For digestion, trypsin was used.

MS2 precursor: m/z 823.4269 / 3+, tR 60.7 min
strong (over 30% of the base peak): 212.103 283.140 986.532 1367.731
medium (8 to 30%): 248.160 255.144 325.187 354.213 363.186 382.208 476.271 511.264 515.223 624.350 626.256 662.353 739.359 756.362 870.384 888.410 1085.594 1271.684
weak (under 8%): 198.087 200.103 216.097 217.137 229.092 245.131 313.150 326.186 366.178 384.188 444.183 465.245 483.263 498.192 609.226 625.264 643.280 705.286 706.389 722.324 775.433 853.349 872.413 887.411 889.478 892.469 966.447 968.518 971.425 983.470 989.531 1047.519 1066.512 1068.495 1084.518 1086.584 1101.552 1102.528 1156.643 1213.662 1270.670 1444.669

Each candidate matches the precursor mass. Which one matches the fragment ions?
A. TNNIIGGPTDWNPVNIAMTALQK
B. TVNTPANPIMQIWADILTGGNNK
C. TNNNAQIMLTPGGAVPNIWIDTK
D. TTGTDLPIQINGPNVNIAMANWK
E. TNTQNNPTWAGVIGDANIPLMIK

It is C, TNNNAQIMLTPGGAVPNIWIDTK.

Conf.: near certain
Labelled peaks: 198.087 = b2-H2O, 200.103 = int AQ, 212.103 = int PN, 216.097 = b2, 217.137 = int IM-CO, 229.092 = int NN, 245.131 = int IM, 248.160 = y2, 283.140 = int PGGA, 313.150 = int TPGG, 325.187 = int PNI, 326.186 = int PNI M+1, 363.186 = y3, 382.208 = int AVPN, 444.183 = b4, 476.271 = y4, 498.192 = b5-NH3, 511.264 = int PNIW, 515.223 = b5, 624.350 = int PNIWI, 625.264 = b6-H2O, 626.256 = b6-NH3, 643.280 = b6, 662.353 = y5, 756.362 = b7, 775.433 = y6, 870.384 = b8-NH3, 887.411 = b8, 888.410 = b8 M+1, 889.478 = y7, 968.518 = y8-H2O, 983.470 = b9-NH3, 986.532 = y8, 1084.518 = b10-NH3, 1085.594 = y9, 1086.584 = y9 M+1, 1156.643 = y10, 1213.662 = y11, 1270.670 = y12, 1271.684 = y12 M+1, 1367.731 = y13